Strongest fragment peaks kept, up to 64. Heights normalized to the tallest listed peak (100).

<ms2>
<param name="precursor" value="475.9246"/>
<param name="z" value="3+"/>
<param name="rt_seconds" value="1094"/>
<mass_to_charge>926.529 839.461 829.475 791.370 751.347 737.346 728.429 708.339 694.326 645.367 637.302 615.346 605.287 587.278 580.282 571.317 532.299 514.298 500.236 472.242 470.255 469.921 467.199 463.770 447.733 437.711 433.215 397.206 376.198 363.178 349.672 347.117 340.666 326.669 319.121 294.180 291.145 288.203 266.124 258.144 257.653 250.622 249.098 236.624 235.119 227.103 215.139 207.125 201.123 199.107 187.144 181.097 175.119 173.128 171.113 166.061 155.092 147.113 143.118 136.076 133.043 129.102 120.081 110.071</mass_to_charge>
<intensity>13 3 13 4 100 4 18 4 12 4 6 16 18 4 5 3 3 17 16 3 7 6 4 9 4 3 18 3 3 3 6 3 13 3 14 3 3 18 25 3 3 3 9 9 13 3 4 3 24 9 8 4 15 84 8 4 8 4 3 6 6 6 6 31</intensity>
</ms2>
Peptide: HQPHPTITPEIR (almost certain, 99%)
Chemical formula: C63H100N20O18
Calculated monoisotopic mass: 1424.7524 Da
Precursor mass error: -0.3 ppm
Explained intensity: 37%
Species: Nezara viridula
Residues the ladder does not order: H1-Q2, P9-E10
Assignments: imm(H) (110.07); b2 (266.12); y2 (288.20); y6 (728.43); y4 (514.30); y5 (615.35); b4 (500.24); y1 (175.12); y7 (829.48); y8 (926.53); b6-H2O++ (340.67); b2-NH3 (249.10); y8++ (463.77); prec-H2O+++ isotope (470.26); prec-H2O+++ (469.92); b6++ (349.67); b8-H2O++ (447.73); b7-H2O++ (397.21); y4++ (257.65); b4++ (250.62); y9++ (532.30); a4 (472.24); b3 (363.18)

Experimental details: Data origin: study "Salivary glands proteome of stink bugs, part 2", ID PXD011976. The sample comes from Nezara viridula. Sample details: material: salivary glands; sex and stage: mature female; extract: soluble protein extract, trypsin digest. The proteins were cleaved with trypsin. Data acquired on Q Exactive Plus.